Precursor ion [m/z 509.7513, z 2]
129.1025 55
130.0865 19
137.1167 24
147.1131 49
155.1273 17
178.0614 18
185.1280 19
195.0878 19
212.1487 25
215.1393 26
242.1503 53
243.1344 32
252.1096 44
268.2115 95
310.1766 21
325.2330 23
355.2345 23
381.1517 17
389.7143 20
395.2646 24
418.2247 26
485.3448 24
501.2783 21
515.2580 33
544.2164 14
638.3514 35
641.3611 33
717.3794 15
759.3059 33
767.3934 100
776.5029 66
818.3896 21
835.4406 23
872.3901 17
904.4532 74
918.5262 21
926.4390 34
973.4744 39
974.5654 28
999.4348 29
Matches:
#1 GH(cam)EYTNIK | 60%
#2 (cam)-GHEYTNIK | 25%
Source protein: Tyrosine-protein phosphatase non-receptor type 11 (PTPN11, Q06124)
Organism: Homo sapiens
Measured neutral mass: 1017.488 Da
Fragment annotation (best match):
- y1-18, 129.1025
- y1-17, 130.0865
- y1, 147.1131
- b2, 252.1096
- b3, 381.1517
- b4, 544.2164
- y5, 638.3514
- b6, 759.3059
- y6, 767.3934
- b7, 872.3901

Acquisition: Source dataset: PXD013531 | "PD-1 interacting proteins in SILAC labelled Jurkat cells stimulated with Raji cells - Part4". Source species: Homo sapiens. The sample: strain: Jurkat T cells with heavy-labelled Raji B cells; material: PD-1-OST affinity-purified complexes from cell lysate; extract: Strep-Tactin affinity purification. Proteins were subjected to digestion with trypsin. The instrument was Orbitrap Fusion Lumos. Where isotope peaks gave a fragment's charge, it was converted to its singly charged m/z.